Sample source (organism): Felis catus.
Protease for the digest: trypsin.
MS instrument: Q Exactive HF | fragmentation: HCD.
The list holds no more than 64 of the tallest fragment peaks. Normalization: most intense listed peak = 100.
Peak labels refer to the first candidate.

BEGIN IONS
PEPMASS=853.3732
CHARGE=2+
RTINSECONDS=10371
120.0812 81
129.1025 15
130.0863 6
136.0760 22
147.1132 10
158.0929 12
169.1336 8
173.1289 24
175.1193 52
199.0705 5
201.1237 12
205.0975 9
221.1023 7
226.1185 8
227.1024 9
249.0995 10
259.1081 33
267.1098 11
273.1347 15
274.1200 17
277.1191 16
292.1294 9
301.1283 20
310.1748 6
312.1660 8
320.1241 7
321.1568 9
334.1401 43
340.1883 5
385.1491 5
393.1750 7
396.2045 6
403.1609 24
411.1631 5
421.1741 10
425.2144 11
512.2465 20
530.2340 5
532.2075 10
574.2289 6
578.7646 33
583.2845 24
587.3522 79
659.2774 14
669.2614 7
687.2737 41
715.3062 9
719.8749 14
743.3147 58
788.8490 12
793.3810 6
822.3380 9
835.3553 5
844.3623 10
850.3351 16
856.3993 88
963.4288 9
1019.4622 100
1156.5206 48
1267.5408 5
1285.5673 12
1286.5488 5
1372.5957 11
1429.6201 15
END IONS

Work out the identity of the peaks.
{"175.1193": "y1", "425.2144": "y3", "512.2465": "y4", "583.2845": "y5", "743.3147": "y6", "856.3993": "y7", "1019.4622": "y8", "1156.5206": "y9", "578.7646": "y9^2", "1285.5673": "y10", "1372.5957": "y11", "1429.6201": "y12", "715.3062": "y12^2", "788.8490": "y13^2", "277.1191": "b2", "334.1401": "b3", "421.1741": "b4", "687.2737": "b6", "850.3351": "b7", "963.4288": "b8", "158.0929": "y1-NH3", "321.1568": "y2-NH3", "259.1081": "b2-H2O", "403.1609": "b4-H2O", "532.2075": "b5-H2O", "669.2614": "b6-H2O", "393.1750": "a4", "659.2774": "a6", "822.3380": "a7", "844.3623": "precursor-H2O^2", "205.0975": "FG internal", "249.0995": "EH-H2O internal", "267.1098": "EH internal", "273.1347": "HY-CO internal", "274.1200": "LC[Carbamidomethyl] internal", "292.1294": "FGS internal", "301.1283": "HY internal", "411.1631": "GSEH internal", "120.0812": "F immonium", "136.0760": "Y immonium"}

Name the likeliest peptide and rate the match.
[Acetyl]-SFGSEHYLC[Carbamidomethyl]ASSYR
Estimated confidence: near certain, 99%

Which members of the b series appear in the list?
b2, b3, b4, b6, b7 and b8.

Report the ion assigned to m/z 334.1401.
The signal at m/z 334.1401 is annotated b3: the first 3 residues (SFG), charge 1+.

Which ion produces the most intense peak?
m/z 1019.4622 is y8: the last 8 residues (YLCASSYR), charge 1+.